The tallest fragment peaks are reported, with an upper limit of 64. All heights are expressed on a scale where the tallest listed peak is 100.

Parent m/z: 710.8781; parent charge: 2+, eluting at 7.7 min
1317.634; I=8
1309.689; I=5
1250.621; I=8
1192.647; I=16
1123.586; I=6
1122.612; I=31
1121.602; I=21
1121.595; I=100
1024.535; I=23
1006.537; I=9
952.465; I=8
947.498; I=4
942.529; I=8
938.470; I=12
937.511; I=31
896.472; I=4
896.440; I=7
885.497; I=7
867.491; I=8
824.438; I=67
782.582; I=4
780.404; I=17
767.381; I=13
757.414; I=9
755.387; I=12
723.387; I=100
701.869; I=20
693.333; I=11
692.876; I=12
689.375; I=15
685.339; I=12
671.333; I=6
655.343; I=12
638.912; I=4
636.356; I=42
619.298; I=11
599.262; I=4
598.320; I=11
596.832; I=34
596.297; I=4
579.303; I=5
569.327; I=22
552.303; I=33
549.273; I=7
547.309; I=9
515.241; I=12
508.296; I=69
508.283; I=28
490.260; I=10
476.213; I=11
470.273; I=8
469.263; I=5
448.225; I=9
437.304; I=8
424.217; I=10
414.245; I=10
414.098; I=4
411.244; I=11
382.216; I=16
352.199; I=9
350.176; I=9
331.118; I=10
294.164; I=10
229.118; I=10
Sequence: LDAPSLTSQPVHR
Posterior probability: 99%
Formula: C61H101N19O20
Calculated mass: 1419.7470 Da
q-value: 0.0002
Residues whose order the peaks leave open: L1-D2, V11-R13
Identified fragments: 411.244 = y3, 508.296 = y4, 636.356 = y5, 723.387 = y6, 824.438 = y7, 937.511 = y8, 469.263 = y8^2, 1024.535 = y9, 1121.602 = y10, 1192.647 = y11, 596.832 = y11^2, 229.118 = b2, 294.164 = y2-H2O, 1006.537 = y9-H2O, 552.303 = y10-H2O^2, 579.303 = b6-H2O, 767.381 = b8-H2O, 896.440 = b9-NH3, 701.869 = precursor-H2O^2

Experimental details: The sample material stems from Mus musculus. The study asks which proteins interact with or lie close to the radial spoke 3 protein CFAP91 in mouse testis and sperm. Testis lysates from wild-type mice and from Cfap91 knockout mice rescued with a CFAP91-BioID2-3xFLAG transgene were immunoprecipitated with anti-FLAG. Sperm from the same genotypes were biotin-labelled and streptavidin pull-downs were analysed by LC-MS/MS. Conditions of this sample: method: nanoLC-MS/MS, timsTOF Pro. Protein cleavage by trypsin.